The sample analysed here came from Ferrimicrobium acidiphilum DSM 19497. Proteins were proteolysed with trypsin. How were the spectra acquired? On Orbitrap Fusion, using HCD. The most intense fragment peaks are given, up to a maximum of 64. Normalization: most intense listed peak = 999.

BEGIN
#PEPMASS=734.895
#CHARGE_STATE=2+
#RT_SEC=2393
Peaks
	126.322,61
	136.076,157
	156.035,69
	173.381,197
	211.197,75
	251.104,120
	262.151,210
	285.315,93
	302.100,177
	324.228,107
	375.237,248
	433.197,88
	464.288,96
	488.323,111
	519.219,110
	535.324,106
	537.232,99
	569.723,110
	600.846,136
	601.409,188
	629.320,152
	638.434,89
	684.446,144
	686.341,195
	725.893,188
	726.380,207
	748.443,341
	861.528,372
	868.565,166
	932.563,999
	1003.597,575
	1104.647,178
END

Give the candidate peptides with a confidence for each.
YSNTAALM[Oxidation]LLLSR (prob. 99%)

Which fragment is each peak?
136.076 = Imm-Y, 251.104 = b2+, 262.151 = y2+, 375.237 = y3+, 488.323 = y4+, 519.219 = b5-H2O+, 537.232 = b5+, 600.846 = y11-H2O++, 601.409 = y5+, 684.446 = y6-CH4SO+, 725.893 = precursor-H2O++, 726.380 = precursor-NH3++, 748.443 = y6+, 861.528 = y7+, 868.565 = y8-CH4SO+, 932.563 = y8+, 1003.597 = y9+, 1104.647 = y10+